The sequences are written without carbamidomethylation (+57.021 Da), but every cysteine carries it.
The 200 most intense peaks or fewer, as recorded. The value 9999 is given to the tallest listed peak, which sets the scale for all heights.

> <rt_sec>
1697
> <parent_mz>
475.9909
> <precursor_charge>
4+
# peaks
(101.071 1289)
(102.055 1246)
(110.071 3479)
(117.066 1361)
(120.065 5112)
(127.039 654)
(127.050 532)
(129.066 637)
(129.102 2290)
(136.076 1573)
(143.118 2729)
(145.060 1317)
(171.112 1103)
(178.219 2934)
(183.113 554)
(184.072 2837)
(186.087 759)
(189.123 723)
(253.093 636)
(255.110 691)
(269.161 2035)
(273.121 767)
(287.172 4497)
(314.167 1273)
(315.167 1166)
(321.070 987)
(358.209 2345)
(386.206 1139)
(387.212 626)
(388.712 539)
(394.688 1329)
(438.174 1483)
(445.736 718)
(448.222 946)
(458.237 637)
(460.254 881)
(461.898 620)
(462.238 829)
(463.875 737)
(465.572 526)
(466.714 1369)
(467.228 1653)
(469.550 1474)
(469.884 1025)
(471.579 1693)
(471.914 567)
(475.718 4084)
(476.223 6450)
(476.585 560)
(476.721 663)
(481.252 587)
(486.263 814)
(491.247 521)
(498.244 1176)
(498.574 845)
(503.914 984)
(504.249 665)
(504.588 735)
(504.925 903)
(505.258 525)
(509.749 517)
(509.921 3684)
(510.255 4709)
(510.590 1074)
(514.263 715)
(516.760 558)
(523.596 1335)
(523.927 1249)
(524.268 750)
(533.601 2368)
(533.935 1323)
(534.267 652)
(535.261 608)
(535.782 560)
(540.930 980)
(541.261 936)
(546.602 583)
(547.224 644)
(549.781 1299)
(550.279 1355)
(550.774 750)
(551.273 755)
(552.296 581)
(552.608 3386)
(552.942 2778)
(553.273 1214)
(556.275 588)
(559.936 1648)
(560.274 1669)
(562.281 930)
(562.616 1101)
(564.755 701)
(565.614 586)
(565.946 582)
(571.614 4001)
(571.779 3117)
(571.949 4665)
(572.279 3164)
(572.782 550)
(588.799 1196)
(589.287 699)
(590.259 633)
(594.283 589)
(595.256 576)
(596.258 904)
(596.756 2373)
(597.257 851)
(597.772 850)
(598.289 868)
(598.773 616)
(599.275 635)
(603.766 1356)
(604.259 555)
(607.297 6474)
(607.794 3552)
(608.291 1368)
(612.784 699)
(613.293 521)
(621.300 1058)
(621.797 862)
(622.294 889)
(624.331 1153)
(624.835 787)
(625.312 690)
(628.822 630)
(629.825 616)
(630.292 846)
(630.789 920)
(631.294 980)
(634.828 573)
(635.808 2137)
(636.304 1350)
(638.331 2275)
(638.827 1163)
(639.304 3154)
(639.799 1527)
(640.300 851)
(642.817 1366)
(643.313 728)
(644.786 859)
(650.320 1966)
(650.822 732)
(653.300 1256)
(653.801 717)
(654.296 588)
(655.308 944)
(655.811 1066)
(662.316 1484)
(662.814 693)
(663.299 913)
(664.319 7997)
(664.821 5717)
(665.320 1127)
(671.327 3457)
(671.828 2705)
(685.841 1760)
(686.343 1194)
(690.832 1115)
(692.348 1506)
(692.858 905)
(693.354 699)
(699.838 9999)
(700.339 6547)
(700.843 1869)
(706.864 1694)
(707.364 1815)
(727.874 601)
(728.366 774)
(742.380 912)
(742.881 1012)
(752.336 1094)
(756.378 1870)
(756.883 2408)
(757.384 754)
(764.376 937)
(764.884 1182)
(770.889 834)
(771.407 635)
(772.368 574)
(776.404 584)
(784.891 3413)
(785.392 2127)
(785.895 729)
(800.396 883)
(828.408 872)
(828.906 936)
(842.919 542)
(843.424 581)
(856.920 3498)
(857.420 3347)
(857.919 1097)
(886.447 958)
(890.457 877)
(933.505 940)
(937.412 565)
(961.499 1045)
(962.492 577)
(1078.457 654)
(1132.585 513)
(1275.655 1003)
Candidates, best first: {"GSGIAPRHGGAGTGVHDAGGLG": "very high, 99%"}
Elemental formula: C78H125N29O27; Calculated monoisotopic mass: 1899.9300 Da; Explained intensity: 30%; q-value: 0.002; Order not fixed by the main ion series: G1-S2, G3-I4, P6-H8, G12-G14, L21-G22
Peak labels:
| m/z | ion |
|---|---|
| 189.123 | y2 |
| 145.060 | b2 |
| 315.167 | b4 |
| 386.206 | b5 |
| 388.712 | b8²⁺ |
| 890.457 | b10 |
| 445.736 | b10²⁺ |
| 961.499 | b11 |
| 481.252 | b11²⁺ |
| 588.799 | b14²⁺ |
| 1275.655 | b15 |
| 638.331 | b15²⁺ |
| 706.864 | b16²⁺ |
| 471.579 | b16³⁺ |
| 764.376 | b17²⁺ |
| 509.921 | b17³⁺ |
| 533.601 | b18³⁺ |
| 828.408 | b19²⁺ |
| 552.608 | b19³⁺ |
| 856.920 | b20²⁺ |
| 571.614 | b20³⁺ |
| 171.112 | y2-H2O |
| 784.891 | y18-H2O²⁺ |
| 127.050 | b2-H2O |
| 184.072 | b3-H2O |
| 117.066 | a2 |
| 287.172 | a4 |
| 358.209 | a5 |
| 933.505 | a11 |
| 186.087 | int GGA |
| 110.071 | immonium H |
| 387.212 | b5 iso1 |
| 471.914 | b16³⁺ iso1 |
| 510.255 | b17³⁺ iso1 |
| 510.590 | b17³⁺ iso2 |
| 533.935 | b18³⁺ iso1 |
| 534.267 | b18³⁺ iso2 |
| 552.942 | b19³⁺ iso1 |
| 553.273 | b19³⁺ iso2 |
| 571.949 | b20³⁺ iso1 |
| 572.279 | b20³⁺ iso2 |
| 638.827 | b15²⁺ iso1 |
| 707.364 | b16²⁺ iso1 |
| 764.884 | b17²⁺ iso1 |
| 785.392 | y18-H2O²⁺ iso1 |
| 785.895 | y18-H2O²⁺ iso2 |
| 828.906 | b19²⁺ iso1 |
| 857.420 | b20²⁺ iso1 |
| 857.919 | b20²⁺ iso2 |

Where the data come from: Species listed for the study: Hordeum vulgare subsp. vulgare and Komagataella phaffii. The peptides were measured without protease digestion. These are HCD spectra acquired on Orbitrap Fusion Lumos.